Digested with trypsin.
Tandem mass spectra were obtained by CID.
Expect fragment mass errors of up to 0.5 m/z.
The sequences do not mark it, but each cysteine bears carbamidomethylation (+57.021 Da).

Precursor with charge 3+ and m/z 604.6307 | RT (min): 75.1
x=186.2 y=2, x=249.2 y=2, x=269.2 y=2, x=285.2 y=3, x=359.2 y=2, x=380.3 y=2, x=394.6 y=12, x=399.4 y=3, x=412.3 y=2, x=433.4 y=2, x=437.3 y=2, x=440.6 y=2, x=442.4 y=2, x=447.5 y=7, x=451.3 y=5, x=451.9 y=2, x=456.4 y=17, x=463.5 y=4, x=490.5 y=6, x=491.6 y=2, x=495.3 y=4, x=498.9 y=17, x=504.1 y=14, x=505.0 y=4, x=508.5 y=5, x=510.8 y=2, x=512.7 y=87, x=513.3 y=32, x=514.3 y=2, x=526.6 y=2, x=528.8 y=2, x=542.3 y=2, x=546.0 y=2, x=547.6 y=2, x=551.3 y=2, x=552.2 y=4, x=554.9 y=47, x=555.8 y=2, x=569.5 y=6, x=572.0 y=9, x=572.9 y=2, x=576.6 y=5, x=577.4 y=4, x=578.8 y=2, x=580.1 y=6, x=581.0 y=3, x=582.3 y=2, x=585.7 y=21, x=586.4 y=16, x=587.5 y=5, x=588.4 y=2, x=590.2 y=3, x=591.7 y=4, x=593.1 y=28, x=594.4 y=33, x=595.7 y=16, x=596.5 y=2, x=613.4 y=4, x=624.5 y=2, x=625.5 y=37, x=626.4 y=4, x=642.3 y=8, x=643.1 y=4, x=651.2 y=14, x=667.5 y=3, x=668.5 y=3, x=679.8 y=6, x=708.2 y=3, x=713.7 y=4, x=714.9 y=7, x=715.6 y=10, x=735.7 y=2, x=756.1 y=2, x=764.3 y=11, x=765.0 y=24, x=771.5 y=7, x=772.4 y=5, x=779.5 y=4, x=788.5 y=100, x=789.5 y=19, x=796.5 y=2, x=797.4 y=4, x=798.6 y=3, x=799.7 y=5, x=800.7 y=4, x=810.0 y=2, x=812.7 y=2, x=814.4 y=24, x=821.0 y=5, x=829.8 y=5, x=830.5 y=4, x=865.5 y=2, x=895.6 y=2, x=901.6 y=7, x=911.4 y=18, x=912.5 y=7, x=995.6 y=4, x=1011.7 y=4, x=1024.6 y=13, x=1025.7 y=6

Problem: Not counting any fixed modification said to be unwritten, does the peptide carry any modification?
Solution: Yes: a heavy SILAC label on K15.

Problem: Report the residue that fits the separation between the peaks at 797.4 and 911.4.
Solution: The interval measures 114.0 and matches asparagine (N), residue mass 114.0.

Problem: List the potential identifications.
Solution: VNHFDPSNIYINENK(+8.01) 99%

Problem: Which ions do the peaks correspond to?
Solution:
a2: 186.2
y2: 269.2
y3-H2O: 380.3
b8++: 456.4
b9-H2O++: 504.1
b9++: 512.7
y14+++: 572.0
b10++: 594.4
b5: 613.4
y5: 625.5
y5 iso1: 626.4
b11-H2O++ or b11-NH3++: 642.3
b11++: 651.2
y6: 788.5
y6 iso1: 789.5
b7: 797.4
y7: 901.6
b8: 911.4
b8 iso1: 912.5
b9: 1024.6
b9 iso1: 1025.7

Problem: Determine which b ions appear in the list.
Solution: b5, b7, b8, b9, b10 and b11.

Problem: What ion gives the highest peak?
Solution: The ion at m/z 788.5 is y6, corresponding to the last 6 residues (YINENK), charge 1+.

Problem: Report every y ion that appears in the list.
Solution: y2, y5, y6, y7 and y14.

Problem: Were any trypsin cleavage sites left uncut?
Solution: No site was missed.